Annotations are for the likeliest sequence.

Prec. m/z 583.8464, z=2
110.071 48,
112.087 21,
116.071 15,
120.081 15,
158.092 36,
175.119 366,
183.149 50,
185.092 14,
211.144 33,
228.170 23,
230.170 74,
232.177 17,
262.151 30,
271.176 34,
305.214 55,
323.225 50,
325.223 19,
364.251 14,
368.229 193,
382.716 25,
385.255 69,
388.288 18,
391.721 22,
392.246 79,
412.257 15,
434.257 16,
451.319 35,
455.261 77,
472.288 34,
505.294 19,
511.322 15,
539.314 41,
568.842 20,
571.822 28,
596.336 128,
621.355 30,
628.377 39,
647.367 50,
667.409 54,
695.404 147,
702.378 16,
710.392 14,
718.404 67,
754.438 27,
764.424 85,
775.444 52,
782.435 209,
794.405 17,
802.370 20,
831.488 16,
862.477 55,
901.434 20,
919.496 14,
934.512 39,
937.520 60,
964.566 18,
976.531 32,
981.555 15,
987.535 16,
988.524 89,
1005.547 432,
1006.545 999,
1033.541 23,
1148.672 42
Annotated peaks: 175.12 y(1) | 385.26 y(3) | 472.29 y(4) | 628.38 y(6) | 775.44 y(7) | 392.25 b(1) | 539.31 b(2) | 596.34 b(3) | 695.40 b(4) | 782.44 b(5) | 158.09 y(1)-NH3 | 271.18 y(2)-NH3 | 368.23 y(3)-NH3 | 455.26 y(4)-NH3 | 764.42 b(5)-H2O | 364.25 a(1) | 511.32 a(2) | 667.41 a(4) | 754.44 a(5) | 112.09 R-NH3 immonium | 120.08 F immonium | 305.21 tag ion
First choice: (+304.21)-SFGVSPLR (0.99)
Formula: C47[13C]7H88N12[15N]2O14
Monoisotopic mass: 1165.6780 Da
Organism: Mus musculus
Order not fixed by the main ion series: P6-L7

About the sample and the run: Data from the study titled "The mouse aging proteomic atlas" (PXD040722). The biological source of the sample is Mus musculus. Recorded for this sample: strain: C57BL/6J; genotype: wild type; mixed in run: ages 6, 15, 24 and 30 months. Cleaved with trypsin. Mass spectrometer used: Orbitrap Fusion Lumos.